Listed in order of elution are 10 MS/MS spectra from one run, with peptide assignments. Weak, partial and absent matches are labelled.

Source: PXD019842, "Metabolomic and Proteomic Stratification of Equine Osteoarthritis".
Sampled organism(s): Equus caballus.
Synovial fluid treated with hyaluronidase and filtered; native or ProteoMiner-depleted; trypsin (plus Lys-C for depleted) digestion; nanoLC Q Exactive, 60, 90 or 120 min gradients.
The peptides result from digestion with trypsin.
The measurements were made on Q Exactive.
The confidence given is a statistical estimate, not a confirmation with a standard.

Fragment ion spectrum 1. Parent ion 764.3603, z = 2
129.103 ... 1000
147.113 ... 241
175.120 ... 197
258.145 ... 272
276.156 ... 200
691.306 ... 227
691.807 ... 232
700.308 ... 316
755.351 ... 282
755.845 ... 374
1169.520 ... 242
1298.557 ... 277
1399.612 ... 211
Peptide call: KTESHEQSFGVEK with a sodium ion in place of a proton (+21.982 Da) (unlocalised) [40%]
Peak assignments: 129.10 [y1-H2O], 755.85 [precursor-NH3 2+], 700.31 [y12 2+], 755.35 [precursor-H2O 2+], 1298.56 [y11], 258.15 [y2-H2O], 1169.52 [y10], 147.11 [y1], 691.81 [b12 2+ iso1], 691.31 [b12 2+], 1399.61 [y12], 276.16 [y2]

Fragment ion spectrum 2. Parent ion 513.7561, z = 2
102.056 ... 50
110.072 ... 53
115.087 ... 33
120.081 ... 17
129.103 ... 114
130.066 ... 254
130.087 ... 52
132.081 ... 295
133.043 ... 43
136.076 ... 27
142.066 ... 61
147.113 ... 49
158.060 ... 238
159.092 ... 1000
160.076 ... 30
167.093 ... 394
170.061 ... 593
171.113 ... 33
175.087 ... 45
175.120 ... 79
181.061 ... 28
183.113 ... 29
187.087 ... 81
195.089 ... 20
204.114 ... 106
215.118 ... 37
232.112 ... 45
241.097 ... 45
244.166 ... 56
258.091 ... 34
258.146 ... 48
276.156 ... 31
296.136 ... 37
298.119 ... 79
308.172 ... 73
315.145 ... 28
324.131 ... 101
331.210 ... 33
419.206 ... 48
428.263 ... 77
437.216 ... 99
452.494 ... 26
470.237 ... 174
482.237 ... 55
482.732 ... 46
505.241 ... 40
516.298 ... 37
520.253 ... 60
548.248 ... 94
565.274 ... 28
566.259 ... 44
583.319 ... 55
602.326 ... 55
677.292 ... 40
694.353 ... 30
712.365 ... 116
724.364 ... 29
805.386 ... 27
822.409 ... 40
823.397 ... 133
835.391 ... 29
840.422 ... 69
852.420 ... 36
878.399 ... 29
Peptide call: WQELH[+57.0215]EK [75%]
Peak assignments: 159.09 [immonium W], 470.24 [y3], 823.40 [y6-NH3], 712.37 [y5], 129.10 [y1-H2O], 437.22 [internal-ELH[+57.0215]], 298.12 [b2-NH3], 840.42 [y6], 583.32 [y4], 110.07 [immonium H], 130.09 [y1-NH3], 102.06 [immonium E], 147.11 [y1], 258.15 [y2-H2O], 419.21 [internal-ELH[+57.0215]-H2O], 566.26 [internal-ELH[+57.0215]E], 822.41 [y6-H2O], 505.24 [precursor-NH3 2+], 276.16 [y2], 694.35 [y5-H2O], 565.27 [internal-QELH[+57.0215]], 315.15 [b2]

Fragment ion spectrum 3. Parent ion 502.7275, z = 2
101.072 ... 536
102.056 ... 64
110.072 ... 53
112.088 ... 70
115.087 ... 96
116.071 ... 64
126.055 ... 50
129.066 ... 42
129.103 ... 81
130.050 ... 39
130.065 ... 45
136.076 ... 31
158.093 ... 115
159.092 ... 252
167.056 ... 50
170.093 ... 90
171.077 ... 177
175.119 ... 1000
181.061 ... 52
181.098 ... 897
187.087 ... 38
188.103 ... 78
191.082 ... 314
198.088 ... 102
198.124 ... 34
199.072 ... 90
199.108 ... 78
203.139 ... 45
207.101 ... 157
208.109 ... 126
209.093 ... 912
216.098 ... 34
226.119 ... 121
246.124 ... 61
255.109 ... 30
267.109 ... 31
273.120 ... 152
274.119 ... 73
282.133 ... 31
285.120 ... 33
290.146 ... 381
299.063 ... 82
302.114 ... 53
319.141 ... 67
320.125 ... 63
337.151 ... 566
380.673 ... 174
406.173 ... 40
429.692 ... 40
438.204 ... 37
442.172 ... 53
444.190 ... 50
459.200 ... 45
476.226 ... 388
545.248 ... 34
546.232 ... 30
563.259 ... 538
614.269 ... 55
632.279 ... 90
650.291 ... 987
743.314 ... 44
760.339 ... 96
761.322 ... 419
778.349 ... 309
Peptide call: EPQSSWDR [99%]
Modified residues: none
Mass error: +4.5 ppm
Matched intensity: 72%
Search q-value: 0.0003
Organism: Equus caballus
Peak assignments: 175.12 [y1], 650.29 [y5], 209.09 [b2-H2O], 337.15 [b3-H2O], 563.26 [y4], 101.07 [immonium Q], 761.32 [y6-NH3], 476.23 [y3], 290.15 [y2], 778.35 [y6], 159.09 [immonium W], 380.67 [y6-H2O 2+], 273.12 [y2-NH3], 226.12 [internal-PQ], 158.09 [y1-NH3], 198.09 [internal-QS-H2O], 760.34 [y6-H2O], 632.28 [y5-H2O], 188.10 [internal-QS-CO], 199.11 [a2], 274.12 [internal-SW], 112.09 [immonium R-NH3], 102.06 [a1], 246.12 [internal-SW-CO], 302.11 [internal-WD], 459.20 [y3-NH3], 429.69 [y7-NH3 2+], 438.20 [y7 2+], 545.25 [y4-H2O], 216.10 [internal-QS], 198.12 [internal-PQ-CO], 282.13 [y4 2+], 546.23 [y4-NH3]

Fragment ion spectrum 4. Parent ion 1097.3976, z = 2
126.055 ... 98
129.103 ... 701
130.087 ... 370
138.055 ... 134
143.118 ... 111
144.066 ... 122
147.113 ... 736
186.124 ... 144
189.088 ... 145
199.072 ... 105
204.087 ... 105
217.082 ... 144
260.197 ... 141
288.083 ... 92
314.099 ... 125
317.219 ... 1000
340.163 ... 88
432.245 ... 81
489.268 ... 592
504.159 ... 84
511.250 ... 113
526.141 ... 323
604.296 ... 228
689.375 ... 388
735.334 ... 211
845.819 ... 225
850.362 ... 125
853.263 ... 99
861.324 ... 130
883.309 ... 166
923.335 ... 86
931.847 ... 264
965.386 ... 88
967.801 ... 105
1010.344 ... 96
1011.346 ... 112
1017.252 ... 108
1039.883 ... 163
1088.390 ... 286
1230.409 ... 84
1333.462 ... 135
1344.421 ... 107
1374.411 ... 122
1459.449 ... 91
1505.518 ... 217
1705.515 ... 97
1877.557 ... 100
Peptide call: DTDGDGKGDAC[+57.0215]DDDMDGDGIK with a sodium ion in place of a proton (+21.982 Da) (unlocalised) [90%]
Organism: Equus caballus
Peak assignments: 317.22 [y3], 147.11 [y1], 129.10 [y1-H2O], 489.27 [y5], 130.09 [y1-NH3], 1088.39 [precursor-H2O 2+], 931.85 [y18 2+], 604.30 [y6], 845.82 [y16 2+], 1505.52 [y14], 735.33 [y7], 1039.88 [y20 2+], 189.09 [a2], 186.12 [internal-GK], 217.08 [b2], 260.20 [y2], 1333.46 [y12], 861.32 [b9], 314.10 [b3-H2O], 850.36 [y8], 1344.42 [b13], 967.80 [b19 2+], 199.07 [b2-H2O], 1877.56 [b18], 853.26 [b16 2+], 1705.52 [b16], 288.08 [internal-DGD], 1459.45 [b14], 965.39 [y9], 923.34 [y18-NH3 2+], 504.16 [b5], 432.25 [y4]

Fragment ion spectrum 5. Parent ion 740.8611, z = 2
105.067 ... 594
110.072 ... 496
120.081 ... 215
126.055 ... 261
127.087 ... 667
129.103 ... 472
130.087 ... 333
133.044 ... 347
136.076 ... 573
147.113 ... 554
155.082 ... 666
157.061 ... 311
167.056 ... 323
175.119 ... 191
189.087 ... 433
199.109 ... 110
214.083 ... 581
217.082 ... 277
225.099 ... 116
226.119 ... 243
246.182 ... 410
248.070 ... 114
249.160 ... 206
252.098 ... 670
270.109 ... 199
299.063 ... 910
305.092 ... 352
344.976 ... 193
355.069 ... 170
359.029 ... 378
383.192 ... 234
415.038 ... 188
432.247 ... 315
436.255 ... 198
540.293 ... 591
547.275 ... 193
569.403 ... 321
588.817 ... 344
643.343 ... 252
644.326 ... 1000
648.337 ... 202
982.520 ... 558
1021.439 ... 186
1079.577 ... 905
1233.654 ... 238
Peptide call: SC[+57.0215]GPPPQLPN[+0.9840]GEVK [98%]
Modified residues: carbamidomethylation on C2 and deamidation on N10
Mass error: +3.3 ppm
Matched intensity: 44%
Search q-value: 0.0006
Organism: Equus caballus
Peak assignments: 644.33 [y6], 1079.58 [y10], 540.29 [y10 2+], 982.52 [y9], 147.11 [y1], 129.10 [y1-H2O], 246.18 [y2], 305.09 [b3], 133.04 [immonium C(cam)], 588.82 [y11 2+], 130.09 [y1-NH3], 432.25 [y4], 1233.65 [y12], 383.19 [internal-LPN[+0.9840]G], 648.34 [internal-PPQLPN[+0.9840]], 270.11 [internal-PN[+0.9840]G], 436.26 [internal-PPQL], 547.28 [y5], 248.07 [b2]

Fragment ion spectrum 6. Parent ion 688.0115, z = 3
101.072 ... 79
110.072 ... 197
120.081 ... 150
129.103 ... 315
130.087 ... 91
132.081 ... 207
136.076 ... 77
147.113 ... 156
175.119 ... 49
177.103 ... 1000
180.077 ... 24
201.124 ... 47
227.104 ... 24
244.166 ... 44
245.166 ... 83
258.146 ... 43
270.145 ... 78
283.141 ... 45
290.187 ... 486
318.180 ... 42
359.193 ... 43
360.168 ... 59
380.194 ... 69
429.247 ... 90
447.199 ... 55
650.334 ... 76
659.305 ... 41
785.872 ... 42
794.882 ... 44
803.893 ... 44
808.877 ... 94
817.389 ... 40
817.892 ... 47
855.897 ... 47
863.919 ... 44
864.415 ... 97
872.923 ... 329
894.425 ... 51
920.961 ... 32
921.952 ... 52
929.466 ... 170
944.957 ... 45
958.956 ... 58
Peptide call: [+57.0215]-FLSAATDRNRWEEPGQK [40%]
Peak assignments: 177.10 [a1], 290.19 [a2], 872.92 [y15 2+], 129.10 [y1-H2O], 929.47 [y16 2+], 147.11 [y1], 120.08 [immonium F], 864.42 [y15-NH3 2+], 808.88 [b13-NH3 2+], 130.09 [y1-NH3], 429.25 [y4], 101.07 [immonium Q], 650.33 [y10 2+], 894.43 [b15 2+], 817.89 [b13 2+ iso1], 201.12 [internal-LS], 283.14 [internal-PGQ], 863.92 [y15-H2O 2+], 258.15 [y2-NH3], 318.18 [b2], 817.39 [b13 2+], 920.96 [y16-NH3 2+], 227.10 [internal-EP]

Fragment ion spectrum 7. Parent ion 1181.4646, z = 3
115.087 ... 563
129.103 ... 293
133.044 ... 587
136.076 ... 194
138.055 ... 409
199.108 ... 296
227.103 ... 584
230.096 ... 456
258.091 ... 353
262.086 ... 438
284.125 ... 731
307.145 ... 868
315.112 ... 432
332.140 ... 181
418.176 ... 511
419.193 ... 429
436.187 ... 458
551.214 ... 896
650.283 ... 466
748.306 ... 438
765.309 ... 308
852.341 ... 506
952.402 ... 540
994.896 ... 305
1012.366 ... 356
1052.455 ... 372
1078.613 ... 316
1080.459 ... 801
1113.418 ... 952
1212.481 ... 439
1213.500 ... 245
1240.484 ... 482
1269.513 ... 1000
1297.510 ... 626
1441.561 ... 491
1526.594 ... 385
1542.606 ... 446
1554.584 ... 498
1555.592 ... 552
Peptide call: C[+57.0215]TNTRDGFQC[+57.0215]GPC[+57.0215]PEGYTGN[+0.9840]GVTC[+57.0215]SDVDEC[+57.0215]K [95%]
Modified residues: carbamidomethylation on C1, carbamidomethylation on C10, carbamidomethylation on C13, deamidation on N20, carbamidomethylation on C24 and carbamidomethylation on C30
Mass error: +3.8 ppm
Matched intensity: 89%
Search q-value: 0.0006
Organism: Equus caballus
Peak assignments: 1269.51 [y11], 1113.42 [y9], 551.21 [y4], 307.15 [y2], 1080.46 [b9], 284.13 [internal-PEG], 1297.51 [b11], 133.04 [a1], 227.10 [internal-PE], 1555.59 [b13 iso1], 952.40 [b8], 418.18 [y3-H2O], 852.34 [y7], 1554.58 [b13], 1441.56 [y13], 1240.48 [b10], 650.28 [y5], 436.19 [y3], 230.10 [internal-PC[+57.0215]-CO], 1542.61 [y14], 1212.48 [y10], 262.09 [b2], 748.31 [b6], 315.11 [internal-C[+57.0215]GP], 1526.59 [a13], 1052.46 [a9], 1012.37 [y8], 258.09 [internal-PC[+57.0215]], 765.31 [y6], 994.90 [y18 2+], 199.11 [internal-PE-CO], 129.10 [y1-H2O], 136.08 [immonium Y]

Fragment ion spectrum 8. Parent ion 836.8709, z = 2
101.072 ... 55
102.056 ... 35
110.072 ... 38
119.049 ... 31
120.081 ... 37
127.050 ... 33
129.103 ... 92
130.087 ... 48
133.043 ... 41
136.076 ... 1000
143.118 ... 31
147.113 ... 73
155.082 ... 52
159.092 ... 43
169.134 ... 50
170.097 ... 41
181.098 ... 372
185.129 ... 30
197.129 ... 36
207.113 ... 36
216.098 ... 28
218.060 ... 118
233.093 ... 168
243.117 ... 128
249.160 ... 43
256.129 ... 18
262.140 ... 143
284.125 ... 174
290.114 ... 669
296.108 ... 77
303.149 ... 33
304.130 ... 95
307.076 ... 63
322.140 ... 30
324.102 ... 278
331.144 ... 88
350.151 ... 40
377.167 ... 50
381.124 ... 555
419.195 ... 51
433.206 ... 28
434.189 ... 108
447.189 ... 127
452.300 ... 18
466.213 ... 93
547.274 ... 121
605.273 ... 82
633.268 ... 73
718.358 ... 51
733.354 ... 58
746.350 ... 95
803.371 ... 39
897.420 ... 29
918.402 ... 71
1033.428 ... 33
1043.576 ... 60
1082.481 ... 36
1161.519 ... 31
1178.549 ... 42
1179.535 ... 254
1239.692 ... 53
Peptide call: YC[+57.0215]GLPGEYWLGN[+0.9840]DK [99%]
Modified residues: carbamidomethylation on C2 and deamidation on N12
Mass error: +2.0 ppm
Matched intensity: 58%
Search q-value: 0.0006
Organism: Equus caballus
Peak assignments: 136.08 [immonium Y], 381.12 [b3], 324.10 [b2], 1179.54 [y10], 284.13 [internal-PGE], 262.14 [y2], 447.19 [internal-PGEY], 547.27 [y5], 218.06 [internal-C[+57.0215]G], 434.19 [y4], 746.35 [internal-PGEYWL], 129.10 [y1-H2O], 331.14 [internal-C[+57.0215]GL], 296.11 [a2], 633.27 [internal-PGEYW], 147.11 [y1], 733.35 [y6], 155.08 [internal-PG], 377.17 [y3], 130.09 [y1-NH3], 159.09 [immonium W], 133.04 [immonium C(cam)], 350.15 [internal-YW], 1082.48 [y9], 102.06 [immonium E], 1161.52 [y10-H2O]

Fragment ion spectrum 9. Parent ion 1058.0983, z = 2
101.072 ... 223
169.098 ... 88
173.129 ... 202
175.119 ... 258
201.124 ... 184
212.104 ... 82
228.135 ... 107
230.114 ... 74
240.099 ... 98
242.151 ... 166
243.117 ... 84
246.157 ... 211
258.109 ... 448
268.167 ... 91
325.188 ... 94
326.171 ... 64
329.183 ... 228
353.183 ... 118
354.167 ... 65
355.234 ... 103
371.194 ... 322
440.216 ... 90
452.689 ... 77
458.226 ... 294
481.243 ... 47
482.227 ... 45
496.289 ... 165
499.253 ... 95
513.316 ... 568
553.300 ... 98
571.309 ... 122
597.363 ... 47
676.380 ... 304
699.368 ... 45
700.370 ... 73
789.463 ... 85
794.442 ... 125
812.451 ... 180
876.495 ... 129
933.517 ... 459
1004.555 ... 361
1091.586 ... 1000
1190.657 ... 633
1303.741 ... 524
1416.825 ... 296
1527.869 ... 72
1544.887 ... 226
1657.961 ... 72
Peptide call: TVQELQLLVSAGSLYPAVAR [75%]
Peak assignments: 1091.59 [y11], 1190.66 [y12], 513.32 [y5], 1303.74 [y13], 933.52 [y9], 258.11 [internal-QE], 1004.56 [y10], 371.19 [internal-QEL], 676.38 [y6], 1416.83 [y14], 458.23 [b4], 175.12 [y1], 329.18 [b3], 1544.89 [y15], 101.07 [immonium Q], 246.16 [y2], 173.13 [a2], 201.12 [b2], 812.45 [b7], 242.15 [internal-LQ], 496.29 [y5-NH3], 876.50 [y8], 794.44 [b7-H2O], 571.31 [b5], 353.18 [internal-QEL-H2O], 228.14 [internal-VQ], 355.23 [internal-LQL], 240.10 [internal-QE-H2O], 553.30 [b5-H2O], 499.25 [internal-QELQ], 268.17 [internal-PAV], 440.22 [b4-H2O], 169.10 [internal-PA], 789.46 [y7], 230.11 [internal-QE-CO], 1527.87 [y15-NH3], 1657.96 [y16], 699.37 [b6]

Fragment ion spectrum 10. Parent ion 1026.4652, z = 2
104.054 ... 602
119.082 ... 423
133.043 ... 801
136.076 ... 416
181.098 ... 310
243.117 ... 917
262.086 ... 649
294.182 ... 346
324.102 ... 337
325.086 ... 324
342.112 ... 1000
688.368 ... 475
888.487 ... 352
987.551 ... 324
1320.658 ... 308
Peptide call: PTLYNVSLVMSDMASTC[+57.0215]Y [90%]
Modified residues: carbamidomethylation on C17
Mass error: +5.3 ppm
Matched intensity: 78%
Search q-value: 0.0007
Organism: Equus caballus
Peak assignments: 342.11 [y2], 133.04 [immonium C(cam)], 262.09 [internal-TC[+57.0215]], 104.05 [immonium M], 688.37 [b6], 136.08 [immonium Y], 888.49 [b8], 294.18 [b3-H2O], 324.10 [y2-H2O], 987.55 [b9], 181.10 [b2-H2O], 1320.66 [b12]